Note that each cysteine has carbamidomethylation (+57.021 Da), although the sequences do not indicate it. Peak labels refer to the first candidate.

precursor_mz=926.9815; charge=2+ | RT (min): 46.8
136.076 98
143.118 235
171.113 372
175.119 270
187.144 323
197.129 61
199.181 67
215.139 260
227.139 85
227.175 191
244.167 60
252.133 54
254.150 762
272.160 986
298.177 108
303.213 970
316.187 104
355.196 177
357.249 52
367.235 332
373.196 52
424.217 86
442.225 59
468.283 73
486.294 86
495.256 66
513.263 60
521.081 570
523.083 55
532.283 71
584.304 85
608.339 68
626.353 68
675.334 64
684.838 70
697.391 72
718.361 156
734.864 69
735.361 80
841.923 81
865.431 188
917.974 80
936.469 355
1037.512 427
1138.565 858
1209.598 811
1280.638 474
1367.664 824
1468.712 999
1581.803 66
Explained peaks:
* 143.118 = a2
* 171.113 = b2
* 175.119 = y1
* 187.144 = int. IT-CO
* 197.129 = int. IT-H2O
* 215.139 = int. IT
* 244.167 = a3
* 254.150 = b3-H2O
* 272.160 = b3
* 298.177 = int. TIT-H2O
* 303.213 = y2
* 316.187 = int. TIT
* 367.235 = b4-H2O
* 468.283 = b5-H2O
* 486.294 = b5
* 532.283 = y4
* 626.353 = b7-H2O
* 675.334 = y12-H2O²⁺
* 697.391 = b8-H2O
* 718.361 = y5
* 734.864 = y13²⁺
* 735.361 = y13²⁺ iso1
* 841.923 = y15²⁺
* 865.431 = y6
* 917.974 = precursor-H2O²⁺
* 936.469 = y7
* 1037.512 = y8
* 1138.565 = y9
* 1209.598 = y10
* 1280.638 = y11
* 1367.664 = y12
* 1468.712 = y13
* 1581.803 = y14
Top hit: GITITSAATTAFWNDKR, probability 99%
PTMs: none
Molecular formula: C82H129N23O26
Calculated mass: 1851.9479 Da
Species: Caulobacter vibrioides
Stretches of unproven order: G1-I2, N14-D15

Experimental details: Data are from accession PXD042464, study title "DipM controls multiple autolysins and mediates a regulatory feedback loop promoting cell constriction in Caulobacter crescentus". This one is from Caulobacter vibrioides. Conditions of this sample: strain: NA1000 derivative; material: cells; extract: anti-FLAG co-immunoprecipitation after formaldehyde crosslinking. The sample was digested using trypsin. MS/MS on Q Exactive Plus, fragmentation by HCD.